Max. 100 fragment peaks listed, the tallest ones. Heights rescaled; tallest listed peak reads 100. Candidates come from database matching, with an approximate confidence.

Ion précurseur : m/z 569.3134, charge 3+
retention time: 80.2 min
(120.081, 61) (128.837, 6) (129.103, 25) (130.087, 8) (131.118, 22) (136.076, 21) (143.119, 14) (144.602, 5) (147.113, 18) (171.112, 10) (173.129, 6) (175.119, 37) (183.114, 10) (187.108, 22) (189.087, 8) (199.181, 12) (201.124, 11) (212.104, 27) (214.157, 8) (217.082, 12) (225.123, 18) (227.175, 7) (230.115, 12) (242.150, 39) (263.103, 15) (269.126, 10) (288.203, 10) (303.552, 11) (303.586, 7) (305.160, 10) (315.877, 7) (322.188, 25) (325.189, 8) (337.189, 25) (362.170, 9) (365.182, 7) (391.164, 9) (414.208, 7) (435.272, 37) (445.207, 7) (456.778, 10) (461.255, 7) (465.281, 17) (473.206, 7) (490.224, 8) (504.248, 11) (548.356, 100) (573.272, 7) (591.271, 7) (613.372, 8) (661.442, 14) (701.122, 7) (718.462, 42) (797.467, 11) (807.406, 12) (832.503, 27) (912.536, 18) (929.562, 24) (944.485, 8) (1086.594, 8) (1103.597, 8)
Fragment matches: 175.12 (y(1)) | 322.19 (y(2)) | 435.27 (y(3)) | 548.36 (y(4)) | 661.44 (y(5)) | 718.46 (y(6)) | 832.50 (y(7)) | 929.56 (y(8)) | 465.28 (y(8)++) | 242.15 (b(2)) | 504.25 (b(4)) | 305.16 (y(2)-NH3) | 912.54 (y(8)-NH3) | 1086.59 (y(10)-NH3) | 225.12 (b(2)-NH3) | 214.16 (a(2)) | 143.12 (internal-GI-CO) | 171.11 (internal-GI) | 187.11 (internal-VS) | 199.18 (internal-IL-CO) | 212.10 (internal-PN) | 227.18 (internal-IL) | 263.10 (internal-FD) | 269.13 (internal-PNG) | 362.17 (internal-FDV) | 391.16 (internal-QFD) | 120.08 (F immonium)
Best match: LQFDVSSPNGILLFR, probability 0.99
Chemical formula: C79H124N20O22
Intensity explained: 64%
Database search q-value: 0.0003
Protein: Exportin 7 (XPO7, A0A3Q1MPR1)
Measured neutral mass: 1704.918 Da

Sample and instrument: This sample is of Bos taurus origin. Conditions of this sample: strain: German Holstein; material: kidney cortex and medulla; medium: total mixed ration, 15% crude protein. Proteins were proteolysed with trypsin. These spectra were measured on Q Exactive HF.